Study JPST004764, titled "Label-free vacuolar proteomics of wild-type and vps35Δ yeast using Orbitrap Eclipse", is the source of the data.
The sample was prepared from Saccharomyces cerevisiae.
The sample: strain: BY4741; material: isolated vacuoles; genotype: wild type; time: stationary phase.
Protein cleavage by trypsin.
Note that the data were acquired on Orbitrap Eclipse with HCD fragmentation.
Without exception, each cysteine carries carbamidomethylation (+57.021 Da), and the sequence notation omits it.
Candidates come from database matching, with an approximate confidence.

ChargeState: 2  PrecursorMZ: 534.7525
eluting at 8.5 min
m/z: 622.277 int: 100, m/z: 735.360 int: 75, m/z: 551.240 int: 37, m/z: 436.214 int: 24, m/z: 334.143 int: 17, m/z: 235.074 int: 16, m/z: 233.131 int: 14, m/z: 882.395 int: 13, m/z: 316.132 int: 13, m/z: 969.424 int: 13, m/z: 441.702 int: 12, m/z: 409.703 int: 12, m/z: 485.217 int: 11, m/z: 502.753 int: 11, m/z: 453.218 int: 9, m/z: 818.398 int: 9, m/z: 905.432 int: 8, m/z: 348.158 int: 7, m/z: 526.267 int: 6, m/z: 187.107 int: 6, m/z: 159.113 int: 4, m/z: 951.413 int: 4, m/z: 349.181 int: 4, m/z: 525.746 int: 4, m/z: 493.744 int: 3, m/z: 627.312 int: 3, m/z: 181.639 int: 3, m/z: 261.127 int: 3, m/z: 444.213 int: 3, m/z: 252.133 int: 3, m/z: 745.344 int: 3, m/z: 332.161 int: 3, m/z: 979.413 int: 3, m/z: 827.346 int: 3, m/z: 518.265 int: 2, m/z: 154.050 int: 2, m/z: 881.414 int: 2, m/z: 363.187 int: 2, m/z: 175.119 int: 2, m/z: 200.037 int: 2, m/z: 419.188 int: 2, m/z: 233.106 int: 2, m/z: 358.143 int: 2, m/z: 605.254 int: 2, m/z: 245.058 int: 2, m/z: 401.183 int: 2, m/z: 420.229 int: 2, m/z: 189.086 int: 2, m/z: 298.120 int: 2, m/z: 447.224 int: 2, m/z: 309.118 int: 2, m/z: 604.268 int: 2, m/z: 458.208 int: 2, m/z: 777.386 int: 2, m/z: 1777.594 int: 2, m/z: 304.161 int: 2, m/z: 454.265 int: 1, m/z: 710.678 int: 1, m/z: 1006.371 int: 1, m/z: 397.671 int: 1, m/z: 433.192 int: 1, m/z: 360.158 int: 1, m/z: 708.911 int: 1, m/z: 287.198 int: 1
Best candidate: VSM[Oxidation]IADSSSR (99%)
PTMs: oxidation on M3 | Calculated mass: 1067.4917 Da | Mass error: -1.2 ppm | Bonds covered: 8 of 9 | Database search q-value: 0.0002 | Protein: V-type proton ATPase catalytic subunit A (VMA1, P17255) | Position in protein: 805-814 | Species: Saccharomyces cerevisiae | Measured neutral mass: 1067.490 Da
Peak assignments: y1 = 175.119, y3 = 349.181, y4 = 436.214, y5 = 551.240, y6 = 622.277, y7 = 735.360, y8 = 882.395, y8(2+) = 441.702, y9 = 969.424, y9(2+) = 485.217, b2 = 187.107, b3 = 334.143, b4 = 447.224, b5 = 518.265, y4-NH3 = 419.188, y6-H2O = 604.268, y6-NH3 = 605.254, y8-CH4SO = 818.398, y8-CH4SO(2+) = 409.703, y8-NH3(2+) = 433.192, y9-CH4SO = 905.432, y9-H2O = 951.413, y9-CH4SO(2+) = 453.218, b3-H2O = 316.132, b5-CH4SO = 454.265, a2 = 159.113, parent-CH4SO(2+) = 502.753, parent-H2O(2+) = 525.746, int(M[Oxidation]I-CO) = 233.131, int(SM[Oxidation]) = 235.074, int(M[Oxidation]I) = 261.127, int(M[Oxidation]IA) = 332.161, int(SM[Oxidation]I) = 348.158